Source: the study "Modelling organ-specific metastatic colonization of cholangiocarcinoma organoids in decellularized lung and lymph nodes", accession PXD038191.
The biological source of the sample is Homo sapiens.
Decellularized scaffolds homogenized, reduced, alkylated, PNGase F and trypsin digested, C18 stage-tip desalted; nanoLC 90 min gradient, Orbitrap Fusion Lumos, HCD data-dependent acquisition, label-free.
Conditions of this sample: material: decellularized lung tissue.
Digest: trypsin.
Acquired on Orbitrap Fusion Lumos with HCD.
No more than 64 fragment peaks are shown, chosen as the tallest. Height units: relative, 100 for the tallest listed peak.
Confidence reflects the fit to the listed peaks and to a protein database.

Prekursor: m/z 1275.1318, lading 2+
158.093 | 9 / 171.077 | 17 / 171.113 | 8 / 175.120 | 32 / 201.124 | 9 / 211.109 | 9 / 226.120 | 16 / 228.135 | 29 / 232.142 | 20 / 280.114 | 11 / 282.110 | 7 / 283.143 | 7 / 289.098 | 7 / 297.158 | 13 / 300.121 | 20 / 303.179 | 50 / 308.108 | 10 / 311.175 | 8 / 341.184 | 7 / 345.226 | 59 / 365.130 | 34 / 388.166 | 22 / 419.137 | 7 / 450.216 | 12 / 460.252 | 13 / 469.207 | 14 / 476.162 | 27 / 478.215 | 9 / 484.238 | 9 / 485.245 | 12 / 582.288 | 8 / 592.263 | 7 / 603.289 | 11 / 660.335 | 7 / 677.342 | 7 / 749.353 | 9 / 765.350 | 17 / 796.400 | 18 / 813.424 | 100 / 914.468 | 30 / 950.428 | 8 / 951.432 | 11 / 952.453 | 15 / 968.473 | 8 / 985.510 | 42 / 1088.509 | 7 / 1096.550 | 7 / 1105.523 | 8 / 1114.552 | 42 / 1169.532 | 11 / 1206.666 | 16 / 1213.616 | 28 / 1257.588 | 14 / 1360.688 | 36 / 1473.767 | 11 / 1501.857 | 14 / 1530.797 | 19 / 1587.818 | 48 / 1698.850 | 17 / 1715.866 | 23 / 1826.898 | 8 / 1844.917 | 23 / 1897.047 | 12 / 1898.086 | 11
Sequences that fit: {"VQC(cam)FGLEQGGLFVEATPQQDIGR": "confident, 99%"}
PTMs: carbamidomethylation on C3; Theoretical neutral mass: 2548.2380 Da; Share of listed intensity explained: 67%
Peak annotations:
158.093 | 9 y1-NH3 / 171.077 | 17 ? / 171.113 | 8 internal-GL / 175.120 | 32 y1 / 201.124 | 9 ? / 211.109 | 9 b2-NH3 / 226.120 | 16 internal-PQ / 228.135 | 29 b2 / 232.142 | 20 y2 / 280.114 | 11 internal-C(cam)F-CO / 282.110 | 7 ? / 283.143 | 7 ? / 289.098 | 7 internal-QC(cam) / 297.158 | 13 ? / 300.121 | 20 ? / 303.179 | 50 ? / 308.108 | 10 internal-C(cam)F / 311.175 | 8 ? / 341.184 | 7 ? / 345.226 | 59 y3 / 365.130 | 34 internal-C(cam)FG / 388.166 | 22 b3 / 419.137 | 7 ? / 450.216 | 12 ? / 460.252 | 13 y4 / 469.207 | 14 internal-PQQD / 476.162 | 27 ? / 478.215 | 9 internal-C(cam)FGL / 484.238 | 9 ? / 485.245 | 12 ? / 582.288 | 8 internal-PQQDI / 592.263 | 7 b5 / 603.289 | 11 ? / 660.335 | 7 ? / 677.342 | 7 ? / 749.353 | 9 ? / 765.350 | 17 ? / 796.400 | 18 y7-NH3 / 813.424 | 100 y7 / 914.468 | 30 y8 / 950.428 | 8 ? / 951.432 | 11 ? / 952.453 | 15 ? / 968.473 | 8 y9-NH3 / 985.510 | 42 y9 / 1088.509 | 7 ? / 1096.550 | 7 y10-H2O / 1105.523 | 8 ? / 1114.552 | 42 y10 / 1169.532 | 11 ? / 1206.666 | 16 ? / 1213.616 | 28 y11 / 1257.588 | 14 ? / 1360.688 | 36 y12 / 1473.767 | 11 y13 / 1501.857 | 14 ? / 1530.797 | 19 y14 / 1587.818 | 48 y15 / 1698.850 | 17 y16-NH3 / 1715.866 | 23 y16 / 1826.898 | 8 y17-H2O / 1844.917 | 23 y17 / 1897.047 | 12 ? / 1898.086 | 11 ?